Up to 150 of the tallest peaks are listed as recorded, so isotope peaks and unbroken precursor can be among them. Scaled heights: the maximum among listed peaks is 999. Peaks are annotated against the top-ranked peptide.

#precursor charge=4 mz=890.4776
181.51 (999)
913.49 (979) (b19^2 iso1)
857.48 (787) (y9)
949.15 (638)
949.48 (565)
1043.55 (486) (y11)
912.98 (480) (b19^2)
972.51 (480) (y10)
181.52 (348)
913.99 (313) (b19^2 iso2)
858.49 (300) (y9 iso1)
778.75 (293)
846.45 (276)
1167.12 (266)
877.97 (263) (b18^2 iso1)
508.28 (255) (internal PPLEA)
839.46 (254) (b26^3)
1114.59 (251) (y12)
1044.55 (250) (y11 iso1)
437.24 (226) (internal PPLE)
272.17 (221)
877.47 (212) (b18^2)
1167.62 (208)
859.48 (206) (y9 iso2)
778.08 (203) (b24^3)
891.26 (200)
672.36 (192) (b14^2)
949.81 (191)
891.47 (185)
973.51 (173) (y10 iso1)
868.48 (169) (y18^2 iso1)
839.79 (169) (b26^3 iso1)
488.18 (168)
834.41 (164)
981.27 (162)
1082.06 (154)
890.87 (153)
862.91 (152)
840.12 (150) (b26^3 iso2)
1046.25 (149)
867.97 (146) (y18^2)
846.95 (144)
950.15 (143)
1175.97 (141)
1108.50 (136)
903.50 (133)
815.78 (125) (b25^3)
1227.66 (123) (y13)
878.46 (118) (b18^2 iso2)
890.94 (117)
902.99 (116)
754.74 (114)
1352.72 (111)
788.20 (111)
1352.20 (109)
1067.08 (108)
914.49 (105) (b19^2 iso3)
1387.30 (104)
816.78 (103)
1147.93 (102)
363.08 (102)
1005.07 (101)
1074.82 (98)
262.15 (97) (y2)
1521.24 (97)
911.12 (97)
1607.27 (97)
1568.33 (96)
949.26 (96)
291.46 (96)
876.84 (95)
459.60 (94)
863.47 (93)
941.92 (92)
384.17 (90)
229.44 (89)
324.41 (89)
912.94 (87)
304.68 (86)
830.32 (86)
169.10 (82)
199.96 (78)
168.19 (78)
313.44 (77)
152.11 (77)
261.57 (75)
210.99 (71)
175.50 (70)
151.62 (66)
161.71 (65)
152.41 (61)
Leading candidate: SAPAAKPHPGQSTLPALEAPPLEALAADPASGLAVSR
Chance of being right: 90%
Mods: none; Calculated mass: 3557.8842 Da; Mass error: -0.8 ppm; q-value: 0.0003; Order not shown by the fragments: S1-L14, P15-E18, P20-A24, P29-V35, S36-R37

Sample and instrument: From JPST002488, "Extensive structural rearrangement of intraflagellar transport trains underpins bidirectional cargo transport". The biological source of the sample is Chlamydomonas reinhardtii. Conditions of this sample: strain: CC-4422 (dhc1b-3, mt+); genotype: dhc1b-3 temperature-sensitive dynein-2 heavy chain mutant; material: cilia; treatment: 34 °C for 10 hours, in situ DSSO cross-linking; medium: Tris-acetate-phosphate (TAP); extract: DSSO cross-linked peptides, size exclusion chromatography fraction; fraction: SEC B2. Digested with trypsin. Run on Orbitrap Eclipse.